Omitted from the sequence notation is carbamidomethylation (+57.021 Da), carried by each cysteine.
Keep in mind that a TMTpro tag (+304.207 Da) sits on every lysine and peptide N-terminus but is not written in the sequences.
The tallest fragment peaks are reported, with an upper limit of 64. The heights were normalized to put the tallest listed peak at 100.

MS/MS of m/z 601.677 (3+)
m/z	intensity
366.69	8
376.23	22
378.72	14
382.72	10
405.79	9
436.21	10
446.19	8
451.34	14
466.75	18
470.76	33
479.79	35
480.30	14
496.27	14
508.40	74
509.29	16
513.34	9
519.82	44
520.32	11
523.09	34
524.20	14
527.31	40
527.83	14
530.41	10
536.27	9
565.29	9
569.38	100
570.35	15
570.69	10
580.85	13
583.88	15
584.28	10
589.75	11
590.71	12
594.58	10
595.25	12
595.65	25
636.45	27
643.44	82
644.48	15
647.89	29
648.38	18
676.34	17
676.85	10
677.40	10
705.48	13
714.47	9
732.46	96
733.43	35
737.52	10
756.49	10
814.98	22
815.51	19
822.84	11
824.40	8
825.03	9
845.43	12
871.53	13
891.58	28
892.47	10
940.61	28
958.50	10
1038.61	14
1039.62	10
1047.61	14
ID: APGLLDSLYGTVHR
Estimated confidence: very high
Next best: n/a
Modifications: only the fixed ones
Calculated mass: 1802.0011 Da
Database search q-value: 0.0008
Residues whose order the peaks leave open: P2-G3, G10-H13
Ion assignments:
| m/z | ion |
|---|---|
| 569.38 | y(5) |
| 732.46 | y(6) +Y |
| 845.43 | y(7) +L |
| 466.75 | y(8)²⁺ +S |
| 1047.61 | y(9) +D |
| 580.85 | y(10)²⁺ +L |
| 376.23 | b(1) +A |
| 530.41 | b(3) +PG |
| 643.44 | b(4) +L |
| 756.49 | b(5) +L |
| 871.53 | b(6) +D |
| 958.50 | b(7) +S |
| 479.79 | b(7)²⁺ |
| 536.27 | b(8)²⁺ +L |
| 814.98 | b(13)²⁺ |
| 527.31 | b(8)-H2O²⁺ |
| 470.76 | b(7)-H2O²⁺ or y(13)-H2O³⁺ |
| 714.47 | y(13)²⁺ or y(6)-H2O |
| 570.35 | y(5) M+1 |
| 644.48 | b(4) M+1 |
| 733.43 | y(6) M+1 |

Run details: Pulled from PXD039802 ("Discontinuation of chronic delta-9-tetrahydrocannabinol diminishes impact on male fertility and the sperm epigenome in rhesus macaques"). The analysed material came from Macaca mulatta. Enzymatic digestion was performed using trypsin. Measured on Orbitrap Fusion. The fragment scans are low resolution (about ±0.5 m/z).